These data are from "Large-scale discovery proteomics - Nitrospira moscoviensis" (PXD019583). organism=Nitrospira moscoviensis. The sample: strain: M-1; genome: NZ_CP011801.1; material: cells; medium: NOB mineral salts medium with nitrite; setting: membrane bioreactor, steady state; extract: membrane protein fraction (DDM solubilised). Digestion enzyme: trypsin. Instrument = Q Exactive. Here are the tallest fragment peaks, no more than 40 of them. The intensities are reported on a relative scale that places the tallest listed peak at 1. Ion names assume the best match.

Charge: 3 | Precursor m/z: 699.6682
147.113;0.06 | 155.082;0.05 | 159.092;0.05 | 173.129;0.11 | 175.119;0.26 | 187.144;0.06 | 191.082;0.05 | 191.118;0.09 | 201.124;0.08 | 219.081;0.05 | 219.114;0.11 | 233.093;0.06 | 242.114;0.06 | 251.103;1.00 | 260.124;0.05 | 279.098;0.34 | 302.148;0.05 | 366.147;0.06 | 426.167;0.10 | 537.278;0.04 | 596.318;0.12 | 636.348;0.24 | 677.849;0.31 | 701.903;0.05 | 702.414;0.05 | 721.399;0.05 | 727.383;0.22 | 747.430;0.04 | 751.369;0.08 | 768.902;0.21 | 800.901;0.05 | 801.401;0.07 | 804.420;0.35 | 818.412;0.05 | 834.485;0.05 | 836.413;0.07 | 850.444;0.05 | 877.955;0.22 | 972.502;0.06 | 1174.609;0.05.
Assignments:
175.119 → y1
537.278 → y4
636.348 → y5
751.369 → y6
850.444 → y7
596.318 → y10^2
677.849 → y11^2
727.383 → y12^2
800.901 → y13^2
836.413 → y14^2
279.098 → b2
426.167 → b3
1174.609 → y10-NH3
768.902 → y13-CH4SO^2
804.420 → y14-CH4SO^2
251.103 → a2
191.118 → internal-FA-CO
219.081 → internal-AM(ox)
219.114 → internal-FA
366.147 → internal-FAM(ox)
801.401 → y13^2 isotope
Peptide call: DYFAM(ox)VYANRVDVYAQR, 0.99
Modified residues: oxidation on M5; Theoretical neutral mass: 2095.9786 Da; Error: +2.0 ppm; Share of listed intensity explained: 76%; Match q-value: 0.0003; Measured neutral mass: 2095.983 Da; Stretches of unproven order: D1-Y2, A8-R10, Y14-Q16